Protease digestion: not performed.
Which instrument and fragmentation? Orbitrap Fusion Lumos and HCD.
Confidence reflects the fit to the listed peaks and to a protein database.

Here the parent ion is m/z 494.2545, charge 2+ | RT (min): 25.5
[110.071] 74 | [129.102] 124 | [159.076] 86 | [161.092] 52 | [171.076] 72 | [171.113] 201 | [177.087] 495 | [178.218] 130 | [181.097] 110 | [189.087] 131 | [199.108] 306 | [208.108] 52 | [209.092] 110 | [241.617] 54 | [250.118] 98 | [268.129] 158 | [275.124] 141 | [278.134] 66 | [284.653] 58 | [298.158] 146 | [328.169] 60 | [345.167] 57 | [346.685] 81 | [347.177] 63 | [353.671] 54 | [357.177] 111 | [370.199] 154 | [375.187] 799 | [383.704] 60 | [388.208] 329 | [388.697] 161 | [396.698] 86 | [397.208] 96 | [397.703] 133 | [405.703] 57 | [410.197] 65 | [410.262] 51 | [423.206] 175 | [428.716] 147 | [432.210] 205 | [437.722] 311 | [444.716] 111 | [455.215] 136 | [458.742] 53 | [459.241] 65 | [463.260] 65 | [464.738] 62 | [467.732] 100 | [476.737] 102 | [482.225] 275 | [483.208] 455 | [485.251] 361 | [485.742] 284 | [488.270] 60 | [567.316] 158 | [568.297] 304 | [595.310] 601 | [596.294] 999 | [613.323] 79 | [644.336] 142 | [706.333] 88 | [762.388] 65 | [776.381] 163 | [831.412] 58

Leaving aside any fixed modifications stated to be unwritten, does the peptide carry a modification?
None.

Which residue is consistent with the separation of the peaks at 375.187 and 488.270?
Delta = 113.083; match: leucine or isoleucine (L/I) (residue mass 113.084).

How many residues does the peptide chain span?
Length: 9 residues.

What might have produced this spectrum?
QPHHIPTSA, 99%

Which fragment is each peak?
110.071 is imm(H), 159.076 is y2-18, 161.092 is internal TS-28, 171.076 is internal TS-18, 171.113 is internal PT-28, 177.087 is y2, 181.097 is internal PT-18, 189.087 is internal TS, 199.108 is internal PT, 208.108 is b2-18, 209.092 is b2-17, 241.617 is b4-18^2, 275.124 is internal HH, 278.134 is y3, 298.158 is b5-18^2, 345.167 is b3-18, 346.685 is b6-18^2, 347.177 is b6-17^2, 357.177 is y4-18, 375.187 is y4, 388.208 is internal HHI, 397.208 is b7-18^2, 397.703 is b7-17^2, 482.225 is b4-18, 483.208 is b4-17, 485.251 is precursor-18^2, 485.742 is precursor-17^2, 488.270 is y5, 595.310 is b5-18, 596.294 is b5-17, 613.323 is b5, 762.388 is y7

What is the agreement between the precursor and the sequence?
The deviation from the calculated m/z of 494.2540 is +1.1 ppm.

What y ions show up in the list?
y2, y3, y4, y5 and y7.